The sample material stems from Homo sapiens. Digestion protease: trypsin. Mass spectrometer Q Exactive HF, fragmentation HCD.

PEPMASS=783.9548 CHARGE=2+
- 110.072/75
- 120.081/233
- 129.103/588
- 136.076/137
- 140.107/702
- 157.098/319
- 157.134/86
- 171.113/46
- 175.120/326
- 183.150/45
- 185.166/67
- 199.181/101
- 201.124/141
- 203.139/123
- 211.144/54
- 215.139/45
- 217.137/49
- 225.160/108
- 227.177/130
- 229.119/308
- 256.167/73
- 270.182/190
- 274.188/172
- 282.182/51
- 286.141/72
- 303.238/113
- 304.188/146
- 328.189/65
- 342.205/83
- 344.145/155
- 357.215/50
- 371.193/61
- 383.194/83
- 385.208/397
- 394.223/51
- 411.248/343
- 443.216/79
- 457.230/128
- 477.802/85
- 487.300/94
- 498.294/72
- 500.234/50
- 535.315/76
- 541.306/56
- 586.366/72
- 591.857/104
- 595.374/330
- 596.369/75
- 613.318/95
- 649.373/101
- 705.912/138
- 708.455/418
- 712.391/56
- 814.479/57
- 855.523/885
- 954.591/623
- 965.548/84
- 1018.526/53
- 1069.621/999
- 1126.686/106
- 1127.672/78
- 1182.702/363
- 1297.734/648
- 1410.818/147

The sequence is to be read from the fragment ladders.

Neutral precursor mass: 1565.895 Da, from m/z 783.9548 at charge 2+.

Beginning at water plus a proton (19.018), read the y ions from the C-terminus:
y1 175.120: +156.102 = R
y2 274.188: +99.068 = V
y3 411.248: +137.060 = H
y(n) 595.374: +184.126 = a mass that would fit A + L/I
y(n) 708.455: +113.081 = L/I
y(n) 855.523: +147.068 = F
y(n) 954.591: +99.068 = V
y(n) 1069.621: +115.030 = D
y(n) 1182.702: +113.081 = L/I
y(n) 1297.734: +115.032 = D
y(n) 1410.818: +113.084 = L/I
Final y -> MH+: 156.08 = a mass that would fit R, or G + V

b series read N-terminus first; origin at a proton (1.007):
b(n) 157.098: +156.091 = a mass that would fit R, or G + V
b(n) 270.182: +113.084 = L/I
b(n) 385.208: +115.026 = D
b(n) 498.294: +113.086 = L/I
b(n) 613.318: +115.024 = D
b(n) 712.391: +99.073 = V

From these steps alone: [156.091]LDLDVFL[184.126]HVR. Each L may be isoleucine.

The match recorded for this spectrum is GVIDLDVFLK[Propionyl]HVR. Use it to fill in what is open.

156.091 = GV (calculated 156.090)
184.126 = K[Propionyl] (calculated 184.121)
Its calculated mass is 1565.893 Da, and the precursor gives 1565.895.

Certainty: 90%
Peak identities: 175.120 is y1, 274.188 is y2, 411.248 is y3, 595.374 is y4, 708.455 is y5, 855.523 is y6, 954.591 is y7, 477.802 is y7++, 1069.621 is y8, 535.315 is y8++, 1182.702 is y9, 591.857 is y9++, 1297.734 is y10, 649.373 is y10++, 1410.818 is y11, 705.912 is y11++, 157.098 is b2, 270.182 is b3, 385.208 is b4, 498.294 is b5, 613.318 is b6, 712.391 is b7, 394.223 is y3-NH3, 129.103 is a2, 357.215 is a4, 201.124 is internal-ID-CO, 229.119 is internal-ID, 328.189 is internal-VID, 342.205 is internal-IDL, 344.145 is internal-DLD, 443.216 is internal-DLDV, 457.230 is internal-IDLD, 110.072 is imm(H), 120.081 is imm(F)